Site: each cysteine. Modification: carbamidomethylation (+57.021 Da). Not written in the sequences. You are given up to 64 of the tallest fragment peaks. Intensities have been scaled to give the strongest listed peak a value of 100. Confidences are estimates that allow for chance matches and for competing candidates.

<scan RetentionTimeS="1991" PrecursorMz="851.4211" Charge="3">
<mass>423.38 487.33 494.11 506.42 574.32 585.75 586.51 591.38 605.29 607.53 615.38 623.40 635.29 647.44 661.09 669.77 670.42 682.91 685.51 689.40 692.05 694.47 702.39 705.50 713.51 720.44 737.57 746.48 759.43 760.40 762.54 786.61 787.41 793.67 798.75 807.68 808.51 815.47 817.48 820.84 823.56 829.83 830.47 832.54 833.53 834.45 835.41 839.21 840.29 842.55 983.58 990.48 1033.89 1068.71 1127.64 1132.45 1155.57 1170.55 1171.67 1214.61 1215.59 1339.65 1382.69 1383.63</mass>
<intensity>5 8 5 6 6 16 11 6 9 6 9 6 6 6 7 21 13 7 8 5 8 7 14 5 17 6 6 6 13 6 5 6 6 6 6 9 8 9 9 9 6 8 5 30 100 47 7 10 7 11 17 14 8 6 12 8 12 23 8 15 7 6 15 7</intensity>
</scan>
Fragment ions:
487.33  y4
574.32  y5
585.75  y13^2
669.77  y15^2
682.91  b16-H2O^2
692.05  b16^2
702.39  y7
713.51  y16^2
759.43  y8
760.40  y8 13C
1127.64  b13
1170.55  y13
1171.67  y13 13C
1214.61  b14
1215.59  b14 13C
1382.69  b16
1383.63  b16 13C
Putative peptide: [Acetyl]-ASGSAGKPTGEAASPAPGSAVGGASSQPR (confidence 90%)
Formula: C104H170N34O41
Mass error: +6.0 ppm
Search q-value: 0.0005
Source protein: Talin rod domain-containing protein 1 (Tlnrd1, Q9ERE8)
Residues: 2-30

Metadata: The biological material was derived from Mus musculus. Experimental condition: run type: fraction series; material: brain; extract: whole proteome, in-gel tryptic digest; fraction: 9. Proteins were cut into peptides with trypsin. Recorded with CID fragmentation (instrument: LTQ Orbitrap). Low-resolution MS/MS; allow 0.5 m/z on fragment masses.